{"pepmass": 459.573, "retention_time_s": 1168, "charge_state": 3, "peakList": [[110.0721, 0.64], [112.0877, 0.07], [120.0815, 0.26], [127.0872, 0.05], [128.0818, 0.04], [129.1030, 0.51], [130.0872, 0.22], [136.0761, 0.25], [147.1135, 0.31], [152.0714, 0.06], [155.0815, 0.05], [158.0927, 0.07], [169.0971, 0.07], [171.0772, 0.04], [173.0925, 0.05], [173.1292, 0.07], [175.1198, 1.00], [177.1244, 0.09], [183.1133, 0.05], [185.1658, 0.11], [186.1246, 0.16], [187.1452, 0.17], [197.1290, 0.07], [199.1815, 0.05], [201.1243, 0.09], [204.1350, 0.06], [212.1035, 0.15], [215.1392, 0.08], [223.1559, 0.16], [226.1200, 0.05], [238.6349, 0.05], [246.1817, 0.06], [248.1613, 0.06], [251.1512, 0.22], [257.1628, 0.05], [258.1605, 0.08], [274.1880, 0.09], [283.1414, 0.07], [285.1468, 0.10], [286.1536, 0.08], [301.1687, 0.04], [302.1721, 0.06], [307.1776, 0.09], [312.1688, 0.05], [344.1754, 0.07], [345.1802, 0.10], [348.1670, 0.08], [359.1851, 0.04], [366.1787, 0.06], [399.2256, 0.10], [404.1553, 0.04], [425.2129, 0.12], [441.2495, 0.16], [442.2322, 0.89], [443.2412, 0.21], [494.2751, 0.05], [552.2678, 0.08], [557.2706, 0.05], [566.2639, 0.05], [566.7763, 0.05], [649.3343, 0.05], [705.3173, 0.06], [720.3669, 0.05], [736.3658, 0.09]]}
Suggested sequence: HLDKFSSYH(+15.99)VK (prob. 0.70); or none of these (prob. 0.30)
Measured neutral mass: 1375.697 Da
Peak labels:
110.0721: Imm-H
129.1030: y1-H2O
147.1135: y1
120.0815: Imm-F
136.0761: Imm-Y
251.1512: b2
130.0872: y1-NH3
223.1559: a2
736.3658: y6
348.1670: b3-H2O
246.1817: y2
366.1787: b3
494.2751: b4
312.1688: b5-H2O^2+
649.3343: y5
238.6349: b4-H2O^2+
566.2639: b9^2+
404.1553: internal SYH(+15.99)

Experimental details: Species sampled: Homo sapiens. Digested with trypsin. MS2 spectra: HCD, acquired on Q Exactive.